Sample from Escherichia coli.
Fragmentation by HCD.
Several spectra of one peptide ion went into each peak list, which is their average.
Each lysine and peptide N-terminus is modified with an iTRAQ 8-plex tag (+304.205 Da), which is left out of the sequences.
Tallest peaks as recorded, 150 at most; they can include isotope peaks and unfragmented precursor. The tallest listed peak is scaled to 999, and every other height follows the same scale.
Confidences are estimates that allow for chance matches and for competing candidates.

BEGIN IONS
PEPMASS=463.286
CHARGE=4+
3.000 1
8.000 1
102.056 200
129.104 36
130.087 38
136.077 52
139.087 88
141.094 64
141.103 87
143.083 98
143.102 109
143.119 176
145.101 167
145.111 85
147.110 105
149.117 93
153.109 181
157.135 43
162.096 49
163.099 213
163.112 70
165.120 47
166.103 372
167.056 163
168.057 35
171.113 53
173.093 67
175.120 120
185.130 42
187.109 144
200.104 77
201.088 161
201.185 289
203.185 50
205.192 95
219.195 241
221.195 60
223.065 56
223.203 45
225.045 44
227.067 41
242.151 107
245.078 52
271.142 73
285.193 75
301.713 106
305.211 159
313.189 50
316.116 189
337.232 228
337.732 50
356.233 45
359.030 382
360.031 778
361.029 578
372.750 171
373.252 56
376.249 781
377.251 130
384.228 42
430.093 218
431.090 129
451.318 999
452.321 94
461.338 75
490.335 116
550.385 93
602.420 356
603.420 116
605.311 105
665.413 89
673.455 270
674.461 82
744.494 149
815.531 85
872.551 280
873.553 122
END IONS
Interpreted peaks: 451.318 (y1 +K); 550.385 (y2 +V); 665.413 (y3 +D); 376.249 (b1 +A); 602.420 (b3 +IL); 673.455 (b4 +A); 744.494 (b5 +A); 815.531 (b6 +A); 872.551 (b7 +G); 461.338 (a2); 200.104 (int AAG); 242.151 (int AGI); 271.142 (int AAAG); 313.189 (int AAGI); 316.116 (int AED); 102.056 (imm(E)); 305.211 (intact tag); 377.251 (b1 isotope); 452.321 (y1 isotope); 603.420 (b3 isotope); 674.461 (b4 isotope); 873.553 (b7 isotope)
Likeliest peptide: AILAAAGIAEDVK (prob. 0.99)
PTMs: only the fixed ones | Chemical formula: C69[13C]14H144N20[15N]2O24 | Monoisotopic mass: 1849.1134 Da | Cleavages seen: 9 of 12